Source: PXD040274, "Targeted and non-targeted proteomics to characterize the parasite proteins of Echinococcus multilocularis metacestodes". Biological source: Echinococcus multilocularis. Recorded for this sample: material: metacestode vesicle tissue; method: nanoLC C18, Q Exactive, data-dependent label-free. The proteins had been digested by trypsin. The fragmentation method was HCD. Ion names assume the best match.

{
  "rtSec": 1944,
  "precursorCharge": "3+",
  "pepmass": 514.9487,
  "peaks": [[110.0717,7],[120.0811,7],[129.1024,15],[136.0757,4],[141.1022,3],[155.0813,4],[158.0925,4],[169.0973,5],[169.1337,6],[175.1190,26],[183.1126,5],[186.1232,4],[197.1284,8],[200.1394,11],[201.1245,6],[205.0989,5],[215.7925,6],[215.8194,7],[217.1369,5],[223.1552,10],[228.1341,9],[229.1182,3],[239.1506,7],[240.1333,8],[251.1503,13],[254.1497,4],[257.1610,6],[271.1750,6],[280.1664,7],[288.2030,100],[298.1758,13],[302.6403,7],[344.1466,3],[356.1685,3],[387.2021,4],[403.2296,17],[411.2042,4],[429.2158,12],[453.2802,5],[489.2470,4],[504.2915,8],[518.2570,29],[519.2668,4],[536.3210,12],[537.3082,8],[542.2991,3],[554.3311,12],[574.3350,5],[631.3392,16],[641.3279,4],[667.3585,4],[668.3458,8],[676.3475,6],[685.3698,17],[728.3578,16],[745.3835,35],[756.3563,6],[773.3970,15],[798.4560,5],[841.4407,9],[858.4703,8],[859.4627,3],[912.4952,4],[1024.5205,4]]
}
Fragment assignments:
175.1190 y1 +R
288.2030 y2 +L
403.2296 y3 +D
518.2570 y4 +D
631.3392 y5 +I
745.3835 y6 +N
858.4703 y7 +L
257.1610 b2 +KQ
453.2802 b4 +PV
554.3311 b5 +T
685.3698 b6 +M
798.4560 b7 +L
912.4952 b8 +N
158.0925 y1-NH3
271.1750 y2-NH3
728.3578 y6-NH3
841.4407 y7-NH3
239.1506 b2-H2O
240.1333 b2-NH3
120.0811 b2-H2O^2+
169.0973 b3-NH3^2+
536.3210 b5-H2O
537.3082 b5-NH3
667.3585 b6-H2O
668.3458 b6-NH3
504.2915 b9-H2O^2+
676.3475 b12-NH3^2+
169.1337 int PV-CO
183.1126 int VT-H2O
197.1284 int PV
200.1394 int LN-CO
201.1245 int VT
228.1341 int LN
229.1182 int ID
280.1664 int PVT-H2O
298.1758 int PVT
344.1466 int IDD
429.2158 int PVTM
542.2991 int PVTML
Putative peptide: KQPVTMLNIDDLR
Certainty: 99%
PTMs: none
Molecular formula: C66H115N19O21S
Intensity explained: 76%
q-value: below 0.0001
Protein match: Expressed conserved protein (EmuJ_000170100, A0A087VZT3)
Taxon: Echinococcus multilocularis
Neutral mass: 1541.824 Da
Residues whose order the peaks leave open: K1-Q2, P3-V4